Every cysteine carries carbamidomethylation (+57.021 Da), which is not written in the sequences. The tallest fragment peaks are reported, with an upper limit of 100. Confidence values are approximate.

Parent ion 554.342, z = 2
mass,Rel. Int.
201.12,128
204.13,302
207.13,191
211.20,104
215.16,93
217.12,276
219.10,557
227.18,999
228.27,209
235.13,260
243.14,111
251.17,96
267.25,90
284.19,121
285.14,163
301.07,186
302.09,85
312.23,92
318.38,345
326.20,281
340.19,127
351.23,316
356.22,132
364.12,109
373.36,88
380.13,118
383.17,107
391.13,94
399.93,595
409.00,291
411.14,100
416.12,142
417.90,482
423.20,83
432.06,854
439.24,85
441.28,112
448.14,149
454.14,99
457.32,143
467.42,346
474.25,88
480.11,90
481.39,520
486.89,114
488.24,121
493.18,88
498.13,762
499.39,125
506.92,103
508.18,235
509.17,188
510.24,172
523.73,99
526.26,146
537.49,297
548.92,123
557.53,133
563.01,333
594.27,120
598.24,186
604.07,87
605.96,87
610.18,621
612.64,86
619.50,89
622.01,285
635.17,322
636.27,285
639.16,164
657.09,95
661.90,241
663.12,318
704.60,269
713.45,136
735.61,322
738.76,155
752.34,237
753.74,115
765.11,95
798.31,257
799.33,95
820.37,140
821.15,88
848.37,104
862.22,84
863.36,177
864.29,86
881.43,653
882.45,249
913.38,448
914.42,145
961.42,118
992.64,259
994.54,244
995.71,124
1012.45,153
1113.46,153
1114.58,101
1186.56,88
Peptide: ILEIEHLLK
How sure: 0.99
PTMs: none
Share of listed intensity explained: 22%
Cleavages seen: 7 of 8
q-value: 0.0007
Protein: Uncharacterized ABC transporter ATP-binding protein YurJ (yurJ, O32151)
Residues: 120-128
Taxon: Bacillus subtilis
Ions assigned:
- b2, 227.18
- y2-NH3, 243.14
- b3, 356.22
- y3, 373.36
- b8++, 481.39
- y8++, 498.13
- b5, 598.24
- b6, 735.61
- y6, 752.34
- b7, 848.37
- y7, 881.43
- y7 iso1, 882.45
- y8, 994.54
- y8 iso1, 995.71

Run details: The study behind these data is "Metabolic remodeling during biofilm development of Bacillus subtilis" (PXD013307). Organism(s): Bacillus subtilis subsp. subtilis NCIB 3610 = ATCC 6051 = DSM 10. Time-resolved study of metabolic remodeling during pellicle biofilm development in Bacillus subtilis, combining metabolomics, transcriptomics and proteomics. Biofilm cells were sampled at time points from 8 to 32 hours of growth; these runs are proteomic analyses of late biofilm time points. Experimental condition: strain: NCIB 3610; material: pellicle biofilm cells; time: 32 h. The protease here was trypsin. Precursors were fragmented using HCD. The fragment scans are low resolution (about ±0.5 m/z).